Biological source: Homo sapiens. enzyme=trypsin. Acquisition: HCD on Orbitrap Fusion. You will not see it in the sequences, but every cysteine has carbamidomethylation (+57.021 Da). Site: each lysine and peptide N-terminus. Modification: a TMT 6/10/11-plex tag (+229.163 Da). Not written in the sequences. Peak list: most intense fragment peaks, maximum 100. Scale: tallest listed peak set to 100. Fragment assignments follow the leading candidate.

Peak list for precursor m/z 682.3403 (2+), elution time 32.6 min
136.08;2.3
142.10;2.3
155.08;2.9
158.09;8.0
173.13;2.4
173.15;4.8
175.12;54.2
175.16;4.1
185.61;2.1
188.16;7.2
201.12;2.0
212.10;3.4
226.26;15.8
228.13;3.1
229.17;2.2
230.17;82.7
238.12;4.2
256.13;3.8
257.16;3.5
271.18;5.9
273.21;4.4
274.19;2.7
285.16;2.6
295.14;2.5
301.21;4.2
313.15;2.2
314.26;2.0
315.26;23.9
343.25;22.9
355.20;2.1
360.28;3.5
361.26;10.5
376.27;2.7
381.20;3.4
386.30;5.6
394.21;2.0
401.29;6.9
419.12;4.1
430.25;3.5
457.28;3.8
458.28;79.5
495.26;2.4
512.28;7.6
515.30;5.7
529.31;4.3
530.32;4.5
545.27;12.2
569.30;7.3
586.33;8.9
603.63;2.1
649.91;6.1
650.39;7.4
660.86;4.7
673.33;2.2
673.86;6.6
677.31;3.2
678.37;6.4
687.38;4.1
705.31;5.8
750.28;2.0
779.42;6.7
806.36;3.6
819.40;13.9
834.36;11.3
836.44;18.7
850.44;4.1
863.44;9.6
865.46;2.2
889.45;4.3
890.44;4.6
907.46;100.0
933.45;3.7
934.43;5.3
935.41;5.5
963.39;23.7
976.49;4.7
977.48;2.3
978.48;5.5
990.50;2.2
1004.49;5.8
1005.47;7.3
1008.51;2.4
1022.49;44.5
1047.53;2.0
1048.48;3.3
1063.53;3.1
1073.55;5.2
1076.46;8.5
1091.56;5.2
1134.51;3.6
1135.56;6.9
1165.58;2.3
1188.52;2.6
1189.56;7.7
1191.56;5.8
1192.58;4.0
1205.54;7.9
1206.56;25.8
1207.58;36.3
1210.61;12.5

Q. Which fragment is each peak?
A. 175.12 = y1 +R, 401.29 = y3 +LL, 530.32 = y4 +E, 819.40 = y6 +CE, 934.43 = y7 +D, 301.21 = b1 +A, 430.25 = b2 +E, 545.27 = b3 +D, 705.31 = b4 +C, 834.36 = b5 +E, 963.39 = b6 +E, 1076.46 = b7 +L, 1189.56 = b8 +L, 158.09 = y1-NH3, 271.18 = y2-NH3, 273.21 = a1, 677.31 = a4, 806.36 = a5, 1048.48 = a7, 673.33 = precursor-H2O++, 230.17 = cleaved tag

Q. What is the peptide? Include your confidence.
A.
1. AEDCEELLR: confident, 99%

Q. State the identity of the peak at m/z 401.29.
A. m/z 401.29 = y3; the last 3 residues (LLR), charge 1+.